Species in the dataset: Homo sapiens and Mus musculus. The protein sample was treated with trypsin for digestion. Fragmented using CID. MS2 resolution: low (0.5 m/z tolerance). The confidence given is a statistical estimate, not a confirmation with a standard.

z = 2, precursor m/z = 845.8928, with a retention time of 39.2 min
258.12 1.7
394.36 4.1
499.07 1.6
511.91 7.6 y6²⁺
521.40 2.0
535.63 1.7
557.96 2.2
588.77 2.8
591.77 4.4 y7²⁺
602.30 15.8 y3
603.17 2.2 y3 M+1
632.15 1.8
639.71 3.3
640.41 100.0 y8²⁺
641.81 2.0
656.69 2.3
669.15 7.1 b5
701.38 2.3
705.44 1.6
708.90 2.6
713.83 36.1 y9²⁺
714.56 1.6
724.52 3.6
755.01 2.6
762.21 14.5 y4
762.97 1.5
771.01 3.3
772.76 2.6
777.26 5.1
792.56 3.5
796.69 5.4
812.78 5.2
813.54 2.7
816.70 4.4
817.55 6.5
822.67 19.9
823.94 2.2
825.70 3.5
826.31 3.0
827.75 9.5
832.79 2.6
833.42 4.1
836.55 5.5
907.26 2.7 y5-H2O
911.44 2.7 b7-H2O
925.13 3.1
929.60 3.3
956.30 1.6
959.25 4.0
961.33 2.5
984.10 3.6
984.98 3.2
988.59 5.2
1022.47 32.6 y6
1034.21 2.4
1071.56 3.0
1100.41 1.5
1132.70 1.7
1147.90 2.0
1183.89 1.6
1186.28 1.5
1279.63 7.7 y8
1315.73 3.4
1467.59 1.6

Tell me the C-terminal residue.
Lysine, i.e. K.

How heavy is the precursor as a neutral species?
1689.771 Da = 2 × (m/z − 1.00728).

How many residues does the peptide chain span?
Residues: 11.

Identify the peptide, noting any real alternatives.
YTFPC[Carbamidomethyl]PYC[Carbamidomethyl]PEK[TMT6plex]
Assignment confidence: 99%
Next best: none

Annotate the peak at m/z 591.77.
m/z 591.77: y7²⁺, the last 7 residues (CPYCPEK), charge 2+.